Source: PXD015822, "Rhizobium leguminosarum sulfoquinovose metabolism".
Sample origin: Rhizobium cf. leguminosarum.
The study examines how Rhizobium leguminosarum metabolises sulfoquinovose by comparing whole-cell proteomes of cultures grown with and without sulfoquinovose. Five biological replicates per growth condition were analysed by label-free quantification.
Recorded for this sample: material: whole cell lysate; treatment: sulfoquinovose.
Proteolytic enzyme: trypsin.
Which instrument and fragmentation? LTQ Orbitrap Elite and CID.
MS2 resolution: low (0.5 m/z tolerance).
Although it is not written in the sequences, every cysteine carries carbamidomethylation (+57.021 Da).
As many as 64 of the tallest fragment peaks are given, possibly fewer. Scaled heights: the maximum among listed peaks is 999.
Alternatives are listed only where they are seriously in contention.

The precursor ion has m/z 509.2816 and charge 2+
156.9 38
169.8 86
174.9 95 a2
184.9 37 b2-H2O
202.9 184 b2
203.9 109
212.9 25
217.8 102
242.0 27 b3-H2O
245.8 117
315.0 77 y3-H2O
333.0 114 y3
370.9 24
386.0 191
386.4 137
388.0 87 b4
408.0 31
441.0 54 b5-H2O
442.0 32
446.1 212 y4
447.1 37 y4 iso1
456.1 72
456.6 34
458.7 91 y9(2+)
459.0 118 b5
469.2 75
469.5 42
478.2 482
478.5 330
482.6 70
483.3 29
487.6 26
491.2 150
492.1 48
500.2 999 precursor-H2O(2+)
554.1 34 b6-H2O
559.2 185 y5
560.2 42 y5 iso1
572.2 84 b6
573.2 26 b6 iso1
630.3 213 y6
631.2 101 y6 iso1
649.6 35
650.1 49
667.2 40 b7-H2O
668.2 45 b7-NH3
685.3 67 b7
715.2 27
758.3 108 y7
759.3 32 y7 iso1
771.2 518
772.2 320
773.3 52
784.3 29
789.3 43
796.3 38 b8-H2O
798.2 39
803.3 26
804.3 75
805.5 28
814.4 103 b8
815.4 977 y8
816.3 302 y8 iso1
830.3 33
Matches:
- TTGQALLEGK (99%)
Molecular formula: C43H76N12O16; Theoretical neutral mass: 1016.5502 Da; Bonds covered: 8 of 9; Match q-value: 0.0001; Order taken from the database: G9-K10